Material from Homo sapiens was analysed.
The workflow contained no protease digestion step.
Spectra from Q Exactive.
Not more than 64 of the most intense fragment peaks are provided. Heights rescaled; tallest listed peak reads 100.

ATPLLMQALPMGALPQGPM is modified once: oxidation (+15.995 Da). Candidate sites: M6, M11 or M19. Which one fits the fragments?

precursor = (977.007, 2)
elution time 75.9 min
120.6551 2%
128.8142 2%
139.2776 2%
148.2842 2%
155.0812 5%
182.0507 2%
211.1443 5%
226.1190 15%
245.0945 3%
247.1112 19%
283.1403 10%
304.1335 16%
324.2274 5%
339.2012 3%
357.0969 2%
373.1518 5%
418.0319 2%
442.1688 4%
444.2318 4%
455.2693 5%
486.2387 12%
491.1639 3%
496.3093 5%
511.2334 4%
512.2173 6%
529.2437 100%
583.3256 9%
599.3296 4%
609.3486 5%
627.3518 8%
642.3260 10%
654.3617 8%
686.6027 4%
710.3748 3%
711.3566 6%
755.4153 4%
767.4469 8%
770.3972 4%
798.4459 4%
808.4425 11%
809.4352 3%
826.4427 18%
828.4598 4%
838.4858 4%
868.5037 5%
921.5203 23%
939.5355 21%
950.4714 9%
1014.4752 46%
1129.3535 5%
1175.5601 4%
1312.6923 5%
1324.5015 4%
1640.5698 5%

The site of modification is M11; the peptide is ATPLLMQALPM(ox)GALPQGPM. Placement on M11 fits b8 at 826.4427, b9 at 939.5355 and y10 at 1014.4752; placement on M6 does not. y2 at 247.1112, y3 at 304.1335 and y5 at 529.2437: consistent with M11, not with M19.

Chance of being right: 0.99
Assignments: 247.1112 is y2 +PM, 304.1335 is y3 +G, 529.2437 is y5 +PQ, 642.3260 is y6 +L, 770.3972 is y8 +GA, 1014.4752 is y10 +PM(ox), 496.3093 is b5, 627.3518 is b6 +M, 755.4153 is b7 +Q, 826.4427 is b8 +A, 939.5355 is b9 +L, 512.2173 is y5-NH3, 950.4714 is y10-CH4SO, 155.0812 is b2-H2O, 609.3486 is b6-H2O, 808.4425 is b8-H2O, 809.4352 is b8-NH3, 921.5203 is b9-H2O, 211.1443 is int. PL, 226.1190 is int. PQ, 245.0945 is int. PM(ox), 283.1403 is int. PQG, 324.2274 is int. PLL, 339.2012 is int. LPQ, 373.1518 is int. PM(ox)GA, 455.2693 is int. PLLM, 486.2387 is int. PM(ox)GAL, 583.3256 is int. PLLMQ, 654.3617 is int. PLLMQA